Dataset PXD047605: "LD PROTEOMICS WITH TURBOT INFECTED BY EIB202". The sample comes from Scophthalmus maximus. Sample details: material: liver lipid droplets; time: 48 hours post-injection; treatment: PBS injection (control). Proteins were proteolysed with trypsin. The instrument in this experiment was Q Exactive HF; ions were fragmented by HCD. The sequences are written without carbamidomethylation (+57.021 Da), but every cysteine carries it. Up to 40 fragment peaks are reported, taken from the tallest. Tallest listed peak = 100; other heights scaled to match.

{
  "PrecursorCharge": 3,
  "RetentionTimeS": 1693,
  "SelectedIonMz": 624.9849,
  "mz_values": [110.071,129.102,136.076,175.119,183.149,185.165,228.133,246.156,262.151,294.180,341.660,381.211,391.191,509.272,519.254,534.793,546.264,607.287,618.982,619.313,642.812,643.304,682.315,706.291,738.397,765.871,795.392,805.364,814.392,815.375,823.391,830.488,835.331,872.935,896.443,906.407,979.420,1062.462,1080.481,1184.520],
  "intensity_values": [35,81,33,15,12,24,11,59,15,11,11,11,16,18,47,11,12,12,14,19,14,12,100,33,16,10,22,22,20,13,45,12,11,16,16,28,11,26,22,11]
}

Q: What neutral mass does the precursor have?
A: 1871.933 Da [(m/z − 1.00728) × 3].

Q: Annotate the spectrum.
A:
- y(1) +R, 175.119
- y(2) +A, 246.156
- y(6), 546.264
- y(7) +C, 706.291
- y(8) +V, 805.364
- y(9) +T, 906.407
- y(12)^2 +GLH, 607.287
- y(13)^2 +A, 642.812
- y(15)^2 +FV, 765.871
- y(16)^2 +D, 823.391
- y(17)^2 +V, 872.935
- b(8), 830.488
- b(10)^2 +HT, 534.793
- b(16)^2, 814.392
- precursor-H2O^3, 618.982
- precursor-NH3^3, 619.313
- imm H, 110.071

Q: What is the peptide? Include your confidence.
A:
1. KVDFVAGLHTVCGAGDAR [0.99]
Likely co-fragmented peptide: LNPHWDSETLYQESR/3 at m/z 625.63, with b(2) 228.133, y(2) 262.151, y(3) 391.191, y(4) 519.254, y(5) 682.315, y(7) 896.443, b(8) 979.420